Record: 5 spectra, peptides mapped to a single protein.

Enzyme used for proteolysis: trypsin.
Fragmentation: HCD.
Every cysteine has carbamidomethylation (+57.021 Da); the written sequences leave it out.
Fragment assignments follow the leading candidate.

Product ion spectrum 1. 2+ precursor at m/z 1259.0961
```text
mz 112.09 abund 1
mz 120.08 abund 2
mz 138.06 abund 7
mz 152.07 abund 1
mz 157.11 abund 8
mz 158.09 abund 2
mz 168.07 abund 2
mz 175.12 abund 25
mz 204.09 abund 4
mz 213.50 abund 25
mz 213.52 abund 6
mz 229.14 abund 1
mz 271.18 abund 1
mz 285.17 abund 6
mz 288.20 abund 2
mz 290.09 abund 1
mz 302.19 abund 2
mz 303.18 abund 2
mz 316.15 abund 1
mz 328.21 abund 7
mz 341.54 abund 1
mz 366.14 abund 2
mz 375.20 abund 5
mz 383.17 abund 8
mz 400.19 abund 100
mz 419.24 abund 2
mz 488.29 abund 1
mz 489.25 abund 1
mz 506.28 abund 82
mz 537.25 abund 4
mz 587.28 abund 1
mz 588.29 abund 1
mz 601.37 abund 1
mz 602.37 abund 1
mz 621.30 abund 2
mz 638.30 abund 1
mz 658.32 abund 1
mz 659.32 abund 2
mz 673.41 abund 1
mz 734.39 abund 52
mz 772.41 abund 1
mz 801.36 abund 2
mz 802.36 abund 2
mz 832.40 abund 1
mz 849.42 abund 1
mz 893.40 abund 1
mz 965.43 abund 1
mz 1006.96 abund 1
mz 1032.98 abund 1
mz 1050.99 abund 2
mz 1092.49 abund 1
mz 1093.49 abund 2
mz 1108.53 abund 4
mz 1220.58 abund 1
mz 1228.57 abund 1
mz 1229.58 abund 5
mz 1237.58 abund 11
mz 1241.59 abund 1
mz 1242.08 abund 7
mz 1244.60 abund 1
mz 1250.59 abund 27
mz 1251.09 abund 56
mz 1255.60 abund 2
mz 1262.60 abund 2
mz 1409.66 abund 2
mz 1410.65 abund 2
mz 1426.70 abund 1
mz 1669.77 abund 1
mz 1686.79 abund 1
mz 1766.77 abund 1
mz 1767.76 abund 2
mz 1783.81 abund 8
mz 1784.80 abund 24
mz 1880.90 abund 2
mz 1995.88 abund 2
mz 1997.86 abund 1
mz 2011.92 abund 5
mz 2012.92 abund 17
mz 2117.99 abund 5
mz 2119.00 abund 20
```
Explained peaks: 112.09 -> imm(R-NH3); 120.08 -> imm(F); 157.11 -> y1-H2O; 158.09 -> y1-NH3; 175.12 -> y1; 271.18 -> y2-NH3; 285.17 -> b2; 288.20 -> y2; 316.15 -> internal-LDS; 383.17 -> b3-NH3; 400.19 -> b3; 419.24 -> y3; 489.25 -> y4-NH3; 506.28 -> y4; 537.25 -> b4; 621.30 -> y5; 638.30 -> b5; 734.39 -> y6; 801.36 -> b6; 802.36 -> b6 13C; 849.42 -> y7; 1050.99 -> y18-NH3++; 1092.49 -> b8; 1093.49 -> b8 13C; 1108.53 -> y10; 1237.58 -> y11-H2O; 1250.59 -> prec-NH3++; 1251.09 -> prec-NH3++ 13C; 1255.60 -> y11; 1262.60 -> b10; 1409.66 -> b11; 1766.77 -> b15-NH3; 1767.76 -> b15-NH3 13C; 1783.81 -> b15; 2011.92 -> b17; 2117.99 -> y18
Peptide candidates:
* RQDHTYYQGLFSTADLDSMLR: 0.99

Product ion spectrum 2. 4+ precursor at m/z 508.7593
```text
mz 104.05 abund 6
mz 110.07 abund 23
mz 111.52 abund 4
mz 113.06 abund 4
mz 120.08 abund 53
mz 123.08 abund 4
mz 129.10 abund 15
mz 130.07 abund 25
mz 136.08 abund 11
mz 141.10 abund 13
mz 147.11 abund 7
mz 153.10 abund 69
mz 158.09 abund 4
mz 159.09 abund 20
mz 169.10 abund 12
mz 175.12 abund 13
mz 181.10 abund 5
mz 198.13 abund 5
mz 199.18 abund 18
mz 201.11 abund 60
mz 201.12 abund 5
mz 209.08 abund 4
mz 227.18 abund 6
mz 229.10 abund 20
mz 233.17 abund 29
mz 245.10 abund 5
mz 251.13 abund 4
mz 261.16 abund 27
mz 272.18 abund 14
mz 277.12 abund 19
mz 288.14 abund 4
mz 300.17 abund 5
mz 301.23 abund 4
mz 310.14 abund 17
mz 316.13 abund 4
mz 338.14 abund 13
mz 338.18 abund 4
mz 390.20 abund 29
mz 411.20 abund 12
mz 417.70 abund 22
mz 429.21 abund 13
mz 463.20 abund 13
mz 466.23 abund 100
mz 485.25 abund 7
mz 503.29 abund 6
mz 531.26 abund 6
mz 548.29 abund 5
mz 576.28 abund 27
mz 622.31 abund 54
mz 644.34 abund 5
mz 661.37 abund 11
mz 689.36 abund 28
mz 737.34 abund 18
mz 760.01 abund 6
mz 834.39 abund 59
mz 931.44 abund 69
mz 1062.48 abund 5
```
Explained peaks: 104.05 -> imm(M); 110.07 -> imm(H); 120.08 -> imm(F); 136.08 -> imm(Y); 141.10 -> internal-AP-CO; 158.09 -> y1-NH3; 159.09 -> imm(W); 169.10 -> internal-AP; 175.12 -> y1; 199.18 -> internal-LI-CO; 201.11 -> internal-PM-CO; 227.18 -> internal-LI; 229.10 -> internal-PM; 233.17 -> a2; 261.16 -> b2; 272.18 -> internal-WL-CO; 277.12 -> internal-FE; 288.14 -> internal-EW-CO; 300.17 -> internal-WL; 310.14 -> internal-PPD; 316.13 -> internal-EW; 338.18 -> y2; 390.20 -> b3; 411.20 -> internal-EWL-H2O; 417.70 -> y6++; 429.21 -> internal-EWL; 463.20 -> internal-FEW; 466.23 -> y7++; 485.25 -> y3; 548.29 -> a4; 576.28 -> b4; 622.31 -> y4; 661.37 -> a5; 689.36 -> b5; 737.34 -> y5; 834.39 -> y6; 931.44 -> y7; 1062.48 -> y8
Peptide candidates:
* LFEWLIAPMPPDHFYR: 0.99

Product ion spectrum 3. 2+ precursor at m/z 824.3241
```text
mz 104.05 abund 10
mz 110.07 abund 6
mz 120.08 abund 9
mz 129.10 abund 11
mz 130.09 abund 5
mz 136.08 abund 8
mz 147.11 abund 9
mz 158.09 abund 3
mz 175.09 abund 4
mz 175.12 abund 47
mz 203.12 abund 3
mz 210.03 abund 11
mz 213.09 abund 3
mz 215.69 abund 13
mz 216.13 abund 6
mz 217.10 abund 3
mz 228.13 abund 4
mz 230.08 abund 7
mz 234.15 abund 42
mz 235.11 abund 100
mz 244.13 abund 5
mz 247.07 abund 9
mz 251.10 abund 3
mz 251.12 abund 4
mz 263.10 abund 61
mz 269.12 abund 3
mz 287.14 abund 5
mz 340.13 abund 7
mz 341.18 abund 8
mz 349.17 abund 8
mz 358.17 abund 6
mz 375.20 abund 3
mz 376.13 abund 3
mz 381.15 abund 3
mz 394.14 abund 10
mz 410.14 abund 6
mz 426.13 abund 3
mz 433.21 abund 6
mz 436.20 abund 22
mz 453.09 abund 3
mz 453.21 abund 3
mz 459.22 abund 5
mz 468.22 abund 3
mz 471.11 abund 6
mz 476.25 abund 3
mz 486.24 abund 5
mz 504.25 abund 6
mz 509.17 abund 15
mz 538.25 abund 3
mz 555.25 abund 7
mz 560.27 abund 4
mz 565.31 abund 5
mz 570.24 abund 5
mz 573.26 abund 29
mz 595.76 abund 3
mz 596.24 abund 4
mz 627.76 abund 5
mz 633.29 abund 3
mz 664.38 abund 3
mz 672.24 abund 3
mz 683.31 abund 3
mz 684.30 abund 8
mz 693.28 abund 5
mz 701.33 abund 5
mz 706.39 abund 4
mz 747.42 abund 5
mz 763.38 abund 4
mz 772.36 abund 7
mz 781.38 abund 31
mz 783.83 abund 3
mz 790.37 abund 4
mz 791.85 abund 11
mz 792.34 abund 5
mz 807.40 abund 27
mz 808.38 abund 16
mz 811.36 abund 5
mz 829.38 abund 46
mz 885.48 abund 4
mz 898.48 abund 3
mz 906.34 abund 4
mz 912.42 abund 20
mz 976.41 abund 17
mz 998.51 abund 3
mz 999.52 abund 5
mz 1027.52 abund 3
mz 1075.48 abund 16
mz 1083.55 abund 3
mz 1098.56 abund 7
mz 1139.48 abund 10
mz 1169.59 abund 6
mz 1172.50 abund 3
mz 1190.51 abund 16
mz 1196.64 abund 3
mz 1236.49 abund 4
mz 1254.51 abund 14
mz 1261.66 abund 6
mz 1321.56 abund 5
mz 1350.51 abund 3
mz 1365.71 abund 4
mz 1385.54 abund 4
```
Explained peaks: 104.05 -> imm(M); 110.07 -> imm(H); 120.08 -> imm(F); 129.10 -> y1-H2O; 130.09 -> y1-NH3; 136.08 -> imm(Y); 147.11 -> y1; 216.13 -> y2-H2O; 234.15 -> y2; 235.11 -> a2; 247.07 -> internal-MD; 263.10 -> b2; 340.13 -> internal-HSD; 349.17 -> y3; 376.13 -> b3-H2O; 394.14 -> b3; 410.14 -> internal-MDY; 426.13 -> internal-DYM(+15.99); 436.20 -> y4; 509.17 -> b4; 538.25 -> y10-CH4SO++; 555.25 -> y5-H2O; 570.24 -> y10++; 573.26 -> y5; 595.76 -> y11-CH4SO++; 627.76 -> y11++; 672.24 -> b5; 683.31 -> y6-H2O; 684.30 -> y6-NH3; 693.28 -> y12++; 701.33 -> y6; 772.36 -> y7; 829.38 -> y8; 912.42 -> y9-CH4SO; 976.41 -> y9; 1075.48 -> y10-CH4SO; 1139.48 -> y10; 1190.51 -> y11-CH4SO; 1236.49 -> y11-H2O; 1254.51 -> y11; 1321.56 -> y12-CH4SO; 1350.51 -> b12-CH4SO; 1385.54 -> y12
Peptide candidates:
* DFMDYM(+15.99)GAQHSDSK: 0.99

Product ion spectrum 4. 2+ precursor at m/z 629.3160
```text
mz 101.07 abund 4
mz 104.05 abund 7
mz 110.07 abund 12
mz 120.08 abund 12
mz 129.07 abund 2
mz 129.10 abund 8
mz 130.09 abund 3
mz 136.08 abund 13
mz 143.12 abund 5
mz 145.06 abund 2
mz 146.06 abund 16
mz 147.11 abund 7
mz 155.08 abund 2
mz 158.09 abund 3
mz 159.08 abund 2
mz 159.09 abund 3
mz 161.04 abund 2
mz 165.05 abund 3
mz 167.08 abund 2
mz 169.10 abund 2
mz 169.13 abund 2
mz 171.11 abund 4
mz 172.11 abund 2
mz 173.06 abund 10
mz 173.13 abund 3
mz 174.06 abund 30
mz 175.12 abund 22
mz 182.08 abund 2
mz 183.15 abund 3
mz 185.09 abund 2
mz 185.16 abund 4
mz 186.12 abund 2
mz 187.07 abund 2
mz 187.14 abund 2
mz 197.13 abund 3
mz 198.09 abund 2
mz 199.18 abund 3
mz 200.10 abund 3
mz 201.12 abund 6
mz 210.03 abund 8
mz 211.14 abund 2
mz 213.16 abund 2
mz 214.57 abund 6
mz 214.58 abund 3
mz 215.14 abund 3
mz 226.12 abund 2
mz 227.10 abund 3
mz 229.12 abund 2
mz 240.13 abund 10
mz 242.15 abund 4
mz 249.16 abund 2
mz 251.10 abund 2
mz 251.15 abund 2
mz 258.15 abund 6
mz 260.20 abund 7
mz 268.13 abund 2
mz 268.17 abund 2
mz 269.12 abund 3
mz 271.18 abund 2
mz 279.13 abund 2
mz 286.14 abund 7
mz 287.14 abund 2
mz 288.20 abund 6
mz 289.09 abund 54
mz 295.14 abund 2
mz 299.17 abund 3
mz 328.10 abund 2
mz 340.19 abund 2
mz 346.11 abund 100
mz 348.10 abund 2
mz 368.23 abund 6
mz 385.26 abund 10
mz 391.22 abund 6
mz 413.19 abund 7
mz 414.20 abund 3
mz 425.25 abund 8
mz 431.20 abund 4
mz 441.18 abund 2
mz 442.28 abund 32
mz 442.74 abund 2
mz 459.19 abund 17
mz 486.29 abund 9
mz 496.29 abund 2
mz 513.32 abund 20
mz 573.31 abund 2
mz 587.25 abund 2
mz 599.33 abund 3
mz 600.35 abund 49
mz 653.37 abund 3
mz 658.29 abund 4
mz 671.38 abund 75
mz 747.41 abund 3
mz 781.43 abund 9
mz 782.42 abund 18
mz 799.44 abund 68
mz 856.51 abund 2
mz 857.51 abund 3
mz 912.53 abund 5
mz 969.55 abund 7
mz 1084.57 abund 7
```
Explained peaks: 101.07 -> imm(Q); 104.05 -> imm(M); 129.07 -> internal-AG; 143.12 -> internal-GL-CO; 145.06 -> internal-DG-CO; 146.06 -> a1; 155.08 -> internal-GP; 158.09 -> y1-NH3; 159.08 -> internal-AS; 171.11 -> internal-GL; 172.11 -> internal-QA-CO; 173.06 -> internal-DG; 174.06 -> b1; 175.12 -> y1; 183.15 -> internal-PL-CO; 200.10 -> internal-QA; 211.14 -> internal-PL; 226.12 -> internal-AGP; 242.15 -> internal-LQ; 268.17 -> internal-GPL; 269.12 -> internal-QAS-H2O; 271.18 -> y2-NH3; 286.14 -> internal-DGL; 287.14 -> internal-QAS; 288.20 -> y2; 289.09 -> b2; 299.17 -> internal-GLQ; 328.10 -> b3-H2O; 346.11 -> b3; 368.23 -> y3-NH3; 385.26 -> y3; 391.22 -> y8-H2O++; 414.20 -> internal-DGLQ; 425.25 -> y4-NH3; 431.20 -> a4; 441.18 -> b4-H2O; 442.28 -> y4; 459.19 -> b4; 496.29 -> y5-NH3; 513.32 -> y5; 587.25 -> b5; 600.35 -> y6; 653.37 -> y7-H2O; 658.29 -> b6; 671.38 -> y7; 781.43 -> y8-H2O; 782.42 -> y8-NH3; 799.44 -> y8; 912.53 -> y9; 969.55 -> y10; 1084.57 -> y11
Peptide candidates:
* (+42.01)-MDGLQASAGPLR: 0.99

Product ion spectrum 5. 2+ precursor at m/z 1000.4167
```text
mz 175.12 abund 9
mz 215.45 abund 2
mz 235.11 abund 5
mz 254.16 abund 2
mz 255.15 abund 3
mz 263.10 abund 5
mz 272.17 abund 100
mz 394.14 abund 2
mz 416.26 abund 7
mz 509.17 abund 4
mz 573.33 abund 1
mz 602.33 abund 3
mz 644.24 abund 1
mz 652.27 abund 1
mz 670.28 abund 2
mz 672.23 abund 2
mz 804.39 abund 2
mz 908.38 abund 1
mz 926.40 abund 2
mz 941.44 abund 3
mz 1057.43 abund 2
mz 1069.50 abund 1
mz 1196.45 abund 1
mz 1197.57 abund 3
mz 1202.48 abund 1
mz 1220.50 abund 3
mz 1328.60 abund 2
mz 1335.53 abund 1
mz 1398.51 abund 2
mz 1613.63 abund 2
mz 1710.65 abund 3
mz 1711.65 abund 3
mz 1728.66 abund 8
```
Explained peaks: 175.12 -> y1; 235.11 -> a2; 254.16 -> y2-H2O; 255.15 -> y2-NH3; 263.10 -> b2; 272.17 -> y2; 394.14 -> b3; 509.17 -> b4; 602.33 -> y5; 644.24 -> a5; 672.23 -> b5; 804.39 -> y7; 941.44 -> y8; 1069.50 -> y9; 1196.45 -> b10; 1197.57 -> y11; 1328.60 -> y12; 1398.51 -> b12; 1613.63 -> b14; 1710.65 -> b15-H2O; 1711.65 -> b15-NH3; 1728.66 -> b15
Peptide candidates:
* DFMDYMGAQHSDSKDPR: 0.99

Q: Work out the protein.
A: Ribosomal oxygenase 1 (RIOX1, Q9H6W3, Homo sapiens).

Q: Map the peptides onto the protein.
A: MDGLQASAGPLR (1-12), LFEWLIAPMPPDHFYR (205-220), RQDHTYYQGLFSTADLDSMLR (232-252), DFMDYMGAQHSDSK (457-470), DFMDYMGAQHSDSKDPR (457-473).

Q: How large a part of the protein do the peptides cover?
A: The peptides cover 66 of the 641 residues, i.e. 10%.